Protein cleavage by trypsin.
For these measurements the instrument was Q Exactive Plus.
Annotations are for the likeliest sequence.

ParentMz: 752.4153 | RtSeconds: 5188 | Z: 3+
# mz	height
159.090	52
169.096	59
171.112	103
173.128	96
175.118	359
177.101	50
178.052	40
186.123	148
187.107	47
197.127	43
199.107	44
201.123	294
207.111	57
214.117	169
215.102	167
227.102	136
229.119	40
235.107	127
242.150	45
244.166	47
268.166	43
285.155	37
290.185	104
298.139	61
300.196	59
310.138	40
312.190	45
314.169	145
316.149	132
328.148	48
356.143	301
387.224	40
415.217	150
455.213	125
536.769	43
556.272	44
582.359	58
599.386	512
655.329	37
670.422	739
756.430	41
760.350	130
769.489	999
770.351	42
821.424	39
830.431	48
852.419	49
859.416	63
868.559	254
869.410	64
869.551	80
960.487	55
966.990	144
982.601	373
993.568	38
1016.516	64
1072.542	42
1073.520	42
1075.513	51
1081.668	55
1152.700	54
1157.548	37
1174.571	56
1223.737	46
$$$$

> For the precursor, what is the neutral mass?
Take the m/z, subtract 1.00728, multiply what remains by 3, and you get 2254.224 Da.

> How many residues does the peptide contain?
Residue count: 21.

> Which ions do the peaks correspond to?
175.118 (y1 +R), 599.386 (y5), 300.196 (y5++), 670.422 (y6 +A), 769.489 (y7 +V), 868.559 (y8 +V), 982.601 (y9 +N), 1081.668 (y10 +V), 1152.700 (y11 +A), 1223.737 (y12 +A), 215.102 (b2 +VD), 314.169 (b3 +V), 415.217 (b4 +T), 770.351 (b7 +PEE), 582.359 (y5-NH3), 187.107 (a2), 387.224 (a4), 169.096 (internal AP), 171.112 (internal AV), 173.128 (internal VT-CO), 186.123 (internal VN-CO), 199.107 (internal TP), 201.123 (internal VT), 207.111 (internal YA-CO), 214.117 (internal VN), 227.102 (internal PE), 229.119 (internal EV), 235.107 (internal YA), 242.150 (internal AAV), 268.166 (internal VAP), 285.155 (internal AVN), 298.139 (internal DVT-H2O), 310.138 (internal TPE-H2O), 312.190 (internal PTL), 316.149 (internal DVT), 328.148 (internal TPE), 356.143 (internal PEE), 455.213 (internal PEEV)

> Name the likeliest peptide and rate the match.
VDVTPEEVYAAVNVVAPTLIR
Confidence: almost certain
Could also be: n/a